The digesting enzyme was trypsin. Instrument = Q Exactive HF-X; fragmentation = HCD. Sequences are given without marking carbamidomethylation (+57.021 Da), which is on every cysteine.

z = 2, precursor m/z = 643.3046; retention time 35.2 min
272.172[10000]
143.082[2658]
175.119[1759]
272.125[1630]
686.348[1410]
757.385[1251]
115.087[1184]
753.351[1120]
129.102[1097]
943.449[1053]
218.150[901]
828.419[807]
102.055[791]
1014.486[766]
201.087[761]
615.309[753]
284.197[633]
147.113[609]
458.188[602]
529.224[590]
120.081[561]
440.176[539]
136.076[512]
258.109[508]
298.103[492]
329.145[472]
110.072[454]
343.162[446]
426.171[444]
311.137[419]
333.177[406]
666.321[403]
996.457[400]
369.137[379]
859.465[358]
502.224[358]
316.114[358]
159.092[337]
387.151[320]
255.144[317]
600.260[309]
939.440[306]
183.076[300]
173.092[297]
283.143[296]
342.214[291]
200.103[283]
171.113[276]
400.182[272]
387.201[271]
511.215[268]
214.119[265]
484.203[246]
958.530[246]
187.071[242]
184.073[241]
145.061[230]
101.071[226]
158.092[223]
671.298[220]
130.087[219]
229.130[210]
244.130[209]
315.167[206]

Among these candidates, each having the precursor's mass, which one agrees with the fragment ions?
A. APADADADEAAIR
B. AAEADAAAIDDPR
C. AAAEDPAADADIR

The answer is B.

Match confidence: confident
Peak assignments:
- immonium E, 102.06
- a2, 115.09
- b2, 143.08
- y1-NH3, 158.09
- int AE-CO, 173.09
- y1, 175.12
- int AE-H2O, 183.08
- int AD, 187.07
- int AE, 201.09
- int AAA, 214.12
- a3, 244.13
- y2-NH3, 255.14
- int ADA, 258.11
- b3, 272.13
- y2, 272.17
- int EAD-H2O, 298.10
- a4, 315.17
- int EAD, 316.11
- int ADAA, 329.15
- b4, 343.16
- int AEAD, 387.15
- y3, 387.20
- b5-H2O, 440.18
- b5, 458.19
- y4, 502.22
- b6-H2O, 511.22
- b6, 529.22
- b7, 600.26
- y5, 615.31
- b8, 671.30
- y6, 686.35
- y7, 757.39
- y8, 828.42
- y9, 943.45
- y10, 1014.49